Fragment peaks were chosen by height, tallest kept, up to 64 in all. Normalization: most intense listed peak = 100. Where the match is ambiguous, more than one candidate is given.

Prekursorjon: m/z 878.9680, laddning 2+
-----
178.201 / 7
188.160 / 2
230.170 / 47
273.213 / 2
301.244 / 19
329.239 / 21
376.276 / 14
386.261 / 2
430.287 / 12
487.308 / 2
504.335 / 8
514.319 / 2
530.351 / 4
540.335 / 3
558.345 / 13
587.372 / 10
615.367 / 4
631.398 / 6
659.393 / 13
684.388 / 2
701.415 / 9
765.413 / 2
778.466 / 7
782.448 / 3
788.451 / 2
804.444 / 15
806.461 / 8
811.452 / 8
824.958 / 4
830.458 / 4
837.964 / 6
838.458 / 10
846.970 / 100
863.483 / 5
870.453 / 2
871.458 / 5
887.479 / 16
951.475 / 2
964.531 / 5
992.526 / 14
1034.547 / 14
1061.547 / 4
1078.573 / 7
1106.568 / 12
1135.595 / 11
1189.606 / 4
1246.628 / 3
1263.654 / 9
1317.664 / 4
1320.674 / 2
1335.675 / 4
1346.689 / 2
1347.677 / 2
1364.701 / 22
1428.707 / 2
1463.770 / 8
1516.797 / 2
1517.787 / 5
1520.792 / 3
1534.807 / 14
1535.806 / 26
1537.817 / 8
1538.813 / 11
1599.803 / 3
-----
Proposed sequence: [TMT6plex]-VTQTFGENM[Oxidation]QK[TMT6plex] 0.99
Molecular formula: C70[13C]8H127N17[15N]2O24S | Theoretical neutral mass: 1755.9231 Da | Error: -0.9 ppm | Bonds covered: 10 of 10 | From protein: Apolipoprotein A-IV (Apoa4, P06728)
Peak annotations:
| m/z | ion |
|---|---|
| 376.276 | y1 |
| 504.335 | y2 |
| 765.413 | y4 |
| 951.475 | y6 |
| 1428.707 | y10 |
| 329.239 | b1 |
| 430.287 | b2 |
| 558.345 | b3 |
| 659.393 | b4 |
| 806.461 | b5 |
| 863.483 | b6 |
| 992.526 | b7 |
| 1106.568 | b8 |
| 487.308 | y2-NH3 |
| 587.372 | y3-CH4SO |
| 701.415 | y4-CH4SO |
| 830.458 | y5-CH4SO |
| 887.479 | y6-CH4SO |
| 1034.547 | y7-CH4SO |
| 1135.595 | y8-CH4SO |
| 1263.654 | y9-CH4SO |
| 1364.701 | y10-CH4SO |
| 540.335 | b3-H2O |
| 788.451 | b5-H2O |
| 1189.606 | b9-CH4SO |
| 1317.664 | b10-CH4SO |
| 301.244 | a1 |
| 530.351 | a3 |
| 631.398 | a4 |
| 778.466 | a5 |
| 964.531 | a7 |
| 1078.573 | a8 |
| 846.970 | precursor-CH4SO^2 |
| 870.453 | precursor-NH3^2 |
| 230.170 | cleaved tag |

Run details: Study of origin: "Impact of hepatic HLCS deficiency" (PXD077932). Organism of origin: Mus musculus. Recorded for this sample: run type: fraction series; material: liver; genotype: Hlcs floxed; time: 24 h fasted; tmt mix: eGFP-injected control and iCre-injected Hlcs liver knockout; fraction: 4. For digestion, trypsin was used. The instrument in this experiment was Orbitrap Fusion Lumos; ions were fragmented by HCD.